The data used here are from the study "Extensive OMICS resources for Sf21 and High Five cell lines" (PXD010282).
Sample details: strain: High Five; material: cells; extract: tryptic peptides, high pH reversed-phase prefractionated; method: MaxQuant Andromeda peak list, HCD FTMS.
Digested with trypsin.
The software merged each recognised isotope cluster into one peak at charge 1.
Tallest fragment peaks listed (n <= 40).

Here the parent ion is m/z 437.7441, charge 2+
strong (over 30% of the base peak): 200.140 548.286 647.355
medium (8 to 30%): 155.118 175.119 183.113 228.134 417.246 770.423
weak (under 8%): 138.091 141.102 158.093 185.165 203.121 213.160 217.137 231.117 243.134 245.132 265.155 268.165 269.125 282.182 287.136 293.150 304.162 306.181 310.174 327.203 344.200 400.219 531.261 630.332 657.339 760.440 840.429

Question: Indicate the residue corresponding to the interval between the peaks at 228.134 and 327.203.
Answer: Taking the difference yields 99.069, in agreement with valine (V), residue mass 99.068.

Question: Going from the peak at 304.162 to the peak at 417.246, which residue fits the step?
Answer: Between the peaks lies a gap of 113.084, matching leucine or isoleucine (L/I), for which the residue mass is 113.084.

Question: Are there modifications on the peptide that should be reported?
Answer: No reportable modification.

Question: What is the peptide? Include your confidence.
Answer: NLVMLER (prob. 0.99)

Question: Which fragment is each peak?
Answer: 158.09 [y1-NH3+], 175.12 [y1+], 185.17 [int. LV-CO], 200.14 [a2+], 203.12 [int. VM-CO], 213.16 [int. LV], 217.14 [int. ML-CO], 228.13 [b2+], 231.12 [int. VM], 243.13 [int. LE], 245.13 [int. ML], 287.14 [y2-NH3+], 304.16 [y2+], 310.17 [b3-NH3+], 327.20 [b3+], 344.20 [int. LVM], 400.22 [y3-NH3+], 417.25 [y3+], 531.26 [y4-NH3+], 548.29 [y4+], 630.33 [y5-NH3+], 647.36 [y5+], 760.44 [y6+]